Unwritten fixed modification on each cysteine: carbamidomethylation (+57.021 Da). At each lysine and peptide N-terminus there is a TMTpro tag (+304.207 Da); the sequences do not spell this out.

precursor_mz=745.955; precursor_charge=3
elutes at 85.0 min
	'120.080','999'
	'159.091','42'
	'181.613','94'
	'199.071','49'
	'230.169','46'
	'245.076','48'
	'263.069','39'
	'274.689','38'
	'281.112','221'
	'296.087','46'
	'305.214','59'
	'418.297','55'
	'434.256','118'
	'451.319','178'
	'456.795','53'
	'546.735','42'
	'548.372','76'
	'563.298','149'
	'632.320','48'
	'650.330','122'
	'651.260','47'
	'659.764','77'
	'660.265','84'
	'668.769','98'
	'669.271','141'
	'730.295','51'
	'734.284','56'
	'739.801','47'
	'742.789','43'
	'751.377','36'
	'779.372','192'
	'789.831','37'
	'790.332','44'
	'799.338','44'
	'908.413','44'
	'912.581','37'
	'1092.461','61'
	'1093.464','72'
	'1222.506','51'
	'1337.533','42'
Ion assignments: 120.080 is immonium F, 245.076 is int(DE), 263.069 is int(DM[Oxidation]), 281.112 is y_2, 305.214 is cleaved tag, 434.256 is b_1, 563.298 is b_2, 632.320 is b_3-H2O, 650.330 is b_3, 751.377 is a_4, 779.372 is b_4, 908.413 is b_5, 1092.461 is b_7-H3PO4, 1093.464 is b_7-H3PO4 13C
Rank 1: EESEES[Phospho]DEDM[Oxidation]GFGLFD
Assignment confidence: high, 90%
Molecular formula: C84[13C]7H132N17[15N]2O42PS; Bond coverage: 6 of 15; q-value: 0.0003; Observed mass: 2234.843 Da

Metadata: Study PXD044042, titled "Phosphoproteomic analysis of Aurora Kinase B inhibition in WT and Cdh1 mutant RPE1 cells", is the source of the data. The sample under study is from Homo sapiens. The study asks how inhibition of Aurora kinase B with barasertib changes protein phosphorylation in wild-type and Cdh1 mutant RPE1 cells. Conditions were multiplexed with TMT16 labelling, and phosphopeptides were enriched and analysed; both runs hold the pooled labelled mix. Recorded for this sample: strain: RPE1; material: cells; tmt mix: wild type and Cdh1 mutant, barasertib and untreated. Digest: trypsin. Instrument = Orbitrap Eclipse; fragmentation = HCD.